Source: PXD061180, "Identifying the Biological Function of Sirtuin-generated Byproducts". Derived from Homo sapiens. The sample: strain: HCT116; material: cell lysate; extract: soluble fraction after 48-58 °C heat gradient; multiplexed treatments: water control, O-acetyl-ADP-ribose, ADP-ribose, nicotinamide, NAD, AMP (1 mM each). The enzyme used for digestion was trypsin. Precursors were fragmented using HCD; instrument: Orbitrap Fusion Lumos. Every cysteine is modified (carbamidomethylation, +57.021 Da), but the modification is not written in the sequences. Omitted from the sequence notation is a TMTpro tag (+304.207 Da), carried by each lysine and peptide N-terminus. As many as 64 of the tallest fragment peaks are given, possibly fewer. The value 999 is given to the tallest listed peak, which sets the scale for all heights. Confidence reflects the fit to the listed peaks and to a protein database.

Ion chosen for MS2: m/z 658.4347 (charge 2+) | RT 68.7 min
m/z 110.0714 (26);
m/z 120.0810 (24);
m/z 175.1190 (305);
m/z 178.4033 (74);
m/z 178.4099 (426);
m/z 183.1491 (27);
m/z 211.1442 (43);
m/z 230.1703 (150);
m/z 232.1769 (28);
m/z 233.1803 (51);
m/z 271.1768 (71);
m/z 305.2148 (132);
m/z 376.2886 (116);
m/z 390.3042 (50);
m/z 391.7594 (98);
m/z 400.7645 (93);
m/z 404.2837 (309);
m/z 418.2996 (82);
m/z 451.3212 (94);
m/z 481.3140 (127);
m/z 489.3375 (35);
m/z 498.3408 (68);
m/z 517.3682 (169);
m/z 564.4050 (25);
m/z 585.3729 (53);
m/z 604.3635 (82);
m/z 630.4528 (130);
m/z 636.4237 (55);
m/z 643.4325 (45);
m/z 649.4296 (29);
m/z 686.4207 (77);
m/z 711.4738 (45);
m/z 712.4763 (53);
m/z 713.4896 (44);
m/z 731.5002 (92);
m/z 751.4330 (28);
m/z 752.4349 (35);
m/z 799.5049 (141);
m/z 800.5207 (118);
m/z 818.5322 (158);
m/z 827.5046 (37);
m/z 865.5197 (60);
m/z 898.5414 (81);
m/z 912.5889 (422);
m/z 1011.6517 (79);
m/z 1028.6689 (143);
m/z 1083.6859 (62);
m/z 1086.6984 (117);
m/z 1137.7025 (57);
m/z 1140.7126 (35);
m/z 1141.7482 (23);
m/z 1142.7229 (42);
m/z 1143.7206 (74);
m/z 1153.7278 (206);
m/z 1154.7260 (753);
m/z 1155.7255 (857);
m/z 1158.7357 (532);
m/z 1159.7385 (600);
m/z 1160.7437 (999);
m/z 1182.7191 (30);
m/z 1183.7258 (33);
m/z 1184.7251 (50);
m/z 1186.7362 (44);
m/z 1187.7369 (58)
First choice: VILTSPLIR
P(correct): 0.99
Close rivals: -
Theoretical neutral mass: 1314.8560 Da
Error: -0.8 ppm
Share of listed intensity explained: 30%
Cleavages seen: 7 of 8
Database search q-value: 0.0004
Species: Homo sapiens
Neutral mass: 1314.855 Da
Peaks accounted for:
| m/z | ion |
|---|---|
| 175.1190 | y1 |
| 498.3408 | y4 |
| 585.3729 | y5 |
| 686.4207 | y6 |
| 799.5049 | y7 |
| 912.5889 | y8 |
| 404.2837 | b1 |
| 517.3682 | b2 |
| 630.4528 | b3 |
| 731.5002 | b4 |
| 818.5322 | b5 |
| 1028.6689 | b7 |
| 1141.7482 | b8 |
| 271.1768 | y2-NH3 |
| 481.3140 | y4-NH3 |
| 713.4896 | b4-H2O |
| 800.5207 | b5-H2O |
| 376.2886 | a1 |
| 649.4296 | p-H2O++ |
| 305.2148 | whole tag |